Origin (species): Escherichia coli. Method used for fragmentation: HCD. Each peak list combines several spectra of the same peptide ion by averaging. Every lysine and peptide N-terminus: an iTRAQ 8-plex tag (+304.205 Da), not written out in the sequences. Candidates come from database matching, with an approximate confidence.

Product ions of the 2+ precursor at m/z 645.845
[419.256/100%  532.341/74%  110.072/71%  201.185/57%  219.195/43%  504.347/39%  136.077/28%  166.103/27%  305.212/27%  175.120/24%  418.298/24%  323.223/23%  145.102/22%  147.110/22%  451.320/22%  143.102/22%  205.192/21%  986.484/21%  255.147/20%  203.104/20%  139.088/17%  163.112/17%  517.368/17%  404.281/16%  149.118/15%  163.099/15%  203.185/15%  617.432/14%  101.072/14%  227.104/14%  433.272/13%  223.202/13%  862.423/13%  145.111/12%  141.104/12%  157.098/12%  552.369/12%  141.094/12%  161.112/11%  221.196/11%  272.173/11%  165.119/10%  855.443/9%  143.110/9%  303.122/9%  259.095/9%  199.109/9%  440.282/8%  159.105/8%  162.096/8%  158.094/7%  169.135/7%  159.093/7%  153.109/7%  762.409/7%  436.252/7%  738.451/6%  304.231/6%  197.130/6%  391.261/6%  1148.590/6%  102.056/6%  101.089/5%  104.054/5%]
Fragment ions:
immonium M 104.054
immonium Y 136.077
y1-NH3 158.094
y1 175.120
y2-NH3 255.147
y2 272.173
intact tag 305.212
b1 436.252
y7 855.443
Hits:
1. MSLYGYPR (90%)
Chemical formula: C52[13C]7H91N14[15N]O15S | Bond coverage: 3 of 7